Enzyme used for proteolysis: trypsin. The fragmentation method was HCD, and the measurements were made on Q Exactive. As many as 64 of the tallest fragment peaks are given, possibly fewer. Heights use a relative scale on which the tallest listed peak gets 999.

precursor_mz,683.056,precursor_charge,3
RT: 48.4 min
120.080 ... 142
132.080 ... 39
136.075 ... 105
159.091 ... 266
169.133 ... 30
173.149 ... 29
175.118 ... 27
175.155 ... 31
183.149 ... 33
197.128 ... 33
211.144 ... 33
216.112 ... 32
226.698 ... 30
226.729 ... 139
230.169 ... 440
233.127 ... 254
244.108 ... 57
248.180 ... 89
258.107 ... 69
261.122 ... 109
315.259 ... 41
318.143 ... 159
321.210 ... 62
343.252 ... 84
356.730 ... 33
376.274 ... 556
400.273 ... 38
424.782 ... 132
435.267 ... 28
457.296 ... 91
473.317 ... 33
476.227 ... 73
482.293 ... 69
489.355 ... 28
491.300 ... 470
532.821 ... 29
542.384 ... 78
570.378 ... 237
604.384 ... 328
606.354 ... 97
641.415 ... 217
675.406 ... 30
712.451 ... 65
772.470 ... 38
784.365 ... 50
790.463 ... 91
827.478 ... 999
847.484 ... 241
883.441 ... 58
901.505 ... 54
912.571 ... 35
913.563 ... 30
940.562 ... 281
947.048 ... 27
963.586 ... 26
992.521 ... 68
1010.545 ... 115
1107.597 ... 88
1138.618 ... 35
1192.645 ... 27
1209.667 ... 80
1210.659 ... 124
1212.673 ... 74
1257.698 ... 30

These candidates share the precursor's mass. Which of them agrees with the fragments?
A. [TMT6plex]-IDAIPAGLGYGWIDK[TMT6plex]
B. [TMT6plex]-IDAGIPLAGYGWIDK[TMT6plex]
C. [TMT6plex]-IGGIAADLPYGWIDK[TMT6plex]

Candidate C, [TMT6plex]-IGGIAADLPYGWIDK[TMT6plex]. Matched b and y ions stand at 8 for A, 9 for B and 16 for C.

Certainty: high
Fragment ions: 827.478: b7+, 376.274: y1+, 491.300: y2+, 230.169: whole tag, 604.384: y3+, 940.562: b8+, 159.091: imm W, 233.127: PY-CO internal, 847.484: y5+, 570.378: b4+, 641.415: b5+, 318.143: PYG internal, 1010.545: y6+, 261.122: PY internal, 136.075: imm Y, 457.296: b3+, 790.463: y4+, 1107.597: y7+, 343.252: b1+, 542.384: a4+, 258.107: AAD internal, 712.451: b6+, 244.108: GW internal, 315.259: a1+, 400.273: b2+, 912.571: a8+, 211.144: LP internal, 183.149: LP-CO internal, 216.112: GW-CO internal, 913.563: a8+ isotope, 1257.698: b11+